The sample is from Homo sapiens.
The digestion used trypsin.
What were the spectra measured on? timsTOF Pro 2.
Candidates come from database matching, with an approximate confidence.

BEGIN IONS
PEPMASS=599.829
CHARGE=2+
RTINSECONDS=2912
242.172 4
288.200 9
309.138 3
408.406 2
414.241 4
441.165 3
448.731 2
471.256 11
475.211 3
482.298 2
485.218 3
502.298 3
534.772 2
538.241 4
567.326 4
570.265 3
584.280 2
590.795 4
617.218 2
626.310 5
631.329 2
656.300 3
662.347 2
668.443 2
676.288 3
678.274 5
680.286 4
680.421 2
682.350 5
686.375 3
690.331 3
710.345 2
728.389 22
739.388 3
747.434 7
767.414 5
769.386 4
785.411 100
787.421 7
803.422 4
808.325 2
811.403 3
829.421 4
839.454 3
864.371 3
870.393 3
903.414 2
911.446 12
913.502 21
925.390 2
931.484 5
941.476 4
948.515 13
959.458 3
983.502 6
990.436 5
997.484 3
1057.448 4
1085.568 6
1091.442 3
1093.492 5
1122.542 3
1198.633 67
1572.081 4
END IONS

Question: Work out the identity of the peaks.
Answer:
- y2 +IR, 288.20
- y4 +VD, 502.30
- y5 +E, 631.33
- y6 +P, 728.39
- y7 +G, 785.41
- y8 +K, 913.50
- b4, 414.24
- b5 +G, 471.26
- b9, 911.45
- y7-H2O, 767.41
- precursor, 1198.63

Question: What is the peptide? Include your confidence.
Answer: GDLKGPEVDIR - 99%

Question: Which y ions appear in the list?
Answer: y2, y4, y5, y6, y7 and y8.

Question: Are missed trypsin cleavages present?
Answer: Cleavage was missed after K4, for a total of 1.

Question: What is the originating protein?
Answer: Neuroblast differentiation-associated protein AHNAK (AHNAK, Q09666), residues 2990 to 3000.

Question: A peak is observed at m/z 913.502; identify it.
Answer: The ion at m/z 913.502 is y8, corresponding to the last 8 residues (KGPEVDIR), charge 1+.